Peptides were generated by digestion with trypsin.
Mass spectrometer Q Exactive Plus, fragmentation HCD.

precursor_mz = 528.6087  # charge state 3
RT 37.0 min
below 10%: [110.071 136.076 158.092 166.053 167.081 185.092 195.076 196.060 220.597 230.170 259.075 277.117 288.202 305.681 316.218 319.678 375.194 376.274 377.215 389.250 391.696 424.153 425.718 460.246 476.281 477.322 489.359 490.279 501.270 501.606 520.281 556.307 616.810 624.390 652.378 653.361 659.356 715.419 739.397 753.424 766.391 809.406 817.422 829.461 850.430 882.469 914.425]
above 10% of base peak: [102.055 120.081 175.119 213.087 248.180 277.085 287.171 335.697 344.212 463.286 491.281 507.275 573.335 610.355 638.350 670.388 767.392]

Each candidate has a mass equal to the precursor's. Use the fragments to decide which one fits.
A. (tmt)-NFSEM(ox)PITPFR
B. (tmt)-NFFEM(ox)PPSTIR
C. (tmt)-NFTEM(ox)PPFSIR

Answer: B, (tmt)-NFFEM(ox)PPSTIR. Ion types: b and y; matched: 4 for A, 14 for B and 4 for C.

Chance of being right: 99%
Annotated peaks: 102.055 is imm E, 120.081 is imm F, 158.092 is y1-NH3, 167.081 is internal PS-H2O, 175.119 is y1, 185.092 is internal PS, 230.170 is intact tag, 259.075 is internal EM(ox)-H2O, 277.085 is internal EM(ox), 277.117 is internal FE, 287.171 is y5(2+), 288.202 is y2, 316.218 is a1, 335.697 is y6(2+), 344.212 is b1, 389.250 is y3, 424.153 is internal FEM(ox), 463.286 is a2, 476.281 is y4, 491.281 is b2, 507.275 is p-CH4SO(3+), 556.307 is y5-NH3, 573.335 is y5, 610.355 is a3, 638.350 is b3, 652.378 is y6-H2O, 653.361 is y6-NH3, 670.388 is y6, 739.397 is a4, 753.424 is y7-CH4SO, 767.392 is b4, 817.422 is y7, 850.430 is b5-CH4SO, 882.469 is y8-CH4SO, 914.425 is b5